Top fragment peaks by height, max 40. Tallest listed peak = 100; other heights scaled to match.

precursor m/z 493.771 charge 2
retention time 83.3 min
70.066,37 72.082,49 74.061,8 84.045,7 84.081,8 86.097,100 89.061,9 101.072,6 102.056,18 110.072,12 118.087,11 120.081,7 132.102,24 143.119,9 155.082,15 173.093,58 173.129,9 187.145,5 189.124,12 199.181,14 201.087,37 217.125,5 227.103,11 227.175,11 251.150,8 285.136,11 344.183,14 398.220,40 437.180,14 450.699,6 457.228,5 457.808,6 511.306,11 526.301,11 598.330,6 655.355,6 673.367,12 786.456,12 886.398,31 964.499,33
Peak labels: 132.102 -> y1 +I; 189.124 -> y2 +G; 526.301 -> y5 +HLS; 673.367 -> y6 +F; 786.456 -> y7 +L; 201.087 -> b2 +AE; 655.355 -> y6-H2O; 173.093 -> a2; 251.150 -> internal-HL; 285.136 -> internal-FH; 398.220 -> internal-LFH; 511.306 -> internal-LFHL; 84.045 -> imm(E-H2O); 86.097 -> imm(L/I); 102.056 -> imm(E); 110.072 -> imm(H); 120.081 -> imm(F)
Match: AELFHLSGI - 0.99
Chemical formula: C46H71N11O13; Intensity explained: 55%; Cleavages seen: 5 of 8; Protein: Sodium/hydrogen exchanger 1 (SLC9A1, P19634); Neutral mass: 985.527 Da

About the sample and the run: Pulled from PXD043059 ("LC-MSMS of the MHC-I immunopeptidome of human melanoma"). Derived from Homo sapiens. Sample conditions: extract: MHC class I immunoprecipitated peptides. Undigested sample; no protease applied. Instrument = orbitrap.